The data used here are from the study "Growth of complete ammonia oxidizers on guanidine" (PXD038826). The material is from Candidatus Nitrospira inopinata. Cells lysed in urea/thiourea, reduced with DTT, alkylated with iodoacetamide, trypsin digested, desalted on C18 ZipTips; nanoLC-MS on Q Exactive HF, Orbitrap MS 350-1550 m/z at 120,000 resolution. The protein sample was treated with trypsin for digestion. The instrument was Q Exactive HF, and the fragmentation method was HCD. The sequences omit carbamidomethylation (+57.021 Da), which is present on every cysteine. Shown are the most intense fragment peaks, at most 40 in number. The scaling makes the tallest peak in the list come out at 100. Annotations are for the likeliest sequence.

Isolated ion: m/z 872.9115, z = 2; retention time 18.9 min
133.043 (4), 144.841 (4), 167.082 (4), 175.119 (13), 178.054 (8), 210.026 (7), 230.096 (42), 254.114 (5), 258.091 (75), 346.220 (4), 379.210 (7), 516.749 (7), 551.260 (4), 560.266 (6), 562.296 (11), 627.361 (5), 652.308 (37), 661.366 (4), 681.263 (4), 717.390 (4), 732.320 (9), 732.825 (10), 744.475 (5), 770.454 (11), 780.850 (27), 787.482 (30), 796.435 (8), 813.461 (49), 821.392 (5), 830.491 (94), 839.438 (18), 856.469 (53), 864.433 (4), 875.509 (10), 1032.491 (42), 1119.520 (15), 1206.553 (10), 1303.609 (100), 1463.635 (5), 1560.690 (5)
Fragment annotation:
mz,ion
133.04,imm. C(cam)
175.12,y1
516.75,y9^2
551.26,y10-H2O^2
560.27,y10^2
562.30,y5
652.31,y12^2
661.37,y6
732.32,y13^2
732.83,y13^2+i
780.85,y14^2
821.39,y7
1032.49,y9
1119.52,y10
1206.55,y11
1303.61,y12
1463.64,y13
1560.69,y14
Best match: LAPCPSSPNCVSTQAR (confident, 99%)
Modifications: only the fixed ones
Calculated mass: 1743.8032 Da
Precursor mass error: +3.0 ppm
Explained intensity: 41%
Organism: Candidatus Nitrospira
Measured neutral mass: 1743.808 Da